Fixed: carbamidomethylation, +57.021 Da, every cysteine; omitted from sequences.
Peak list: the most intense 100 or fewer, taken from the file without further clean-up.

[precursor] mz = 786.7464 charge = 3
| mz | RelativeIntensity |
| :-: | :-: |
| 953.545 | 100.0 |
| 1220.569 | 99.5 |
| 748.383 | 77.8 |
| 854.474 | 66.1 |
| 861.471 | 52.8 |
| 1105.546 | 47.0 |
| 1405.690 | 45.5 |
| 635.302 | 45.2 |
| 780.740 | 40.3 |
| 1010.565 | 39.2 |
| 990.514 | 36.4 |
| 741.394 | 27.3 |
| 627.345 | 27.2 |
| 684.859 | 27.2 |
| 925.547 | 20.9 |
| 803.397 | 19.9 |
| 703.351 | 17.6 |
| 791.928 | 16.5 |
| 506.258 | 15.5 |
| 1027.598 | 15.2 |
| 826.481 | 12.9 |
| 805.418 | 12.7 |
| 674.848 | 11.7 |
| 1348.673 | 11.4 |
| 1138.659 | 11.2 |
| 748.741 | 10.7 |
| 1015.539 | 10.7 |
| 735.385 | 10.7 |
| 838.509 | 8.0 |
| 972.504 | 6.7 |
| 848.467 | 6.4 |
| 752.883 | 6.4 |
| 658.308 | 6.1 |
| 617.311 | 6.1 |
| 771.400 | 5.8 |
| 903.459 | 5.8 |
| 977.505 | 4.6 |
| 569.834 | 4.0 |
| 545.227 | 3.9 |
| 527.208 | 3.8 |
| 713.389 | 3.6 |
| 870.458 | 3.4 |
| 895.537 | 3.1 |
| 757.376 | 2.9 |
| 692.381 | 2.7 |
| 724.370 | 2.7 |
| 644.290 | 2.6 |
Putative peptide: DGGIRELLVGKDDELLETETR
Estimated confidence: 99%
Calculated mass: 2357.2074 Da | Matched intensity: 83% | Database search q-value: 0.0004
Explained peaks:
ion	m/z
b9	953.545
y10	1220.569
y6	748.383
b8	854.474
y7	861.471
y9	1105.546
y12	1405.690
y5	635.302
p-H2O+++	780.740
b10	1010.565
y8	990.514
b7	741.394
b12++	627.345
b13++	684.859
a9	925.547
y12++	703.351
y4	506.258
a8	826.481
y11	1348.673
b11	1138.659
y8-H2O	972.504
y13++	752.883
b18++	977.505
b11++	569.834
b7-NH3	724.370

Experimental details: In terms of species, the sample is from Arabidopsis thaliana. Thylakoids pelleted from leaf homogenate; plastoglobules released by sonication and floated on sucrose, lyophilized; SDS-PAGE, lanes cut into 7 or 9 slices, in-gel trypsin digestion; label-free nano-LC-MS/MS on Q Exactive. Recorded for this sample: strain: Col-0; time: 2.5 weeks growth; medium: soil, 16 hour photoperiod. Peptides were generated by digestion with trypsin. Instrument = Q Exactive.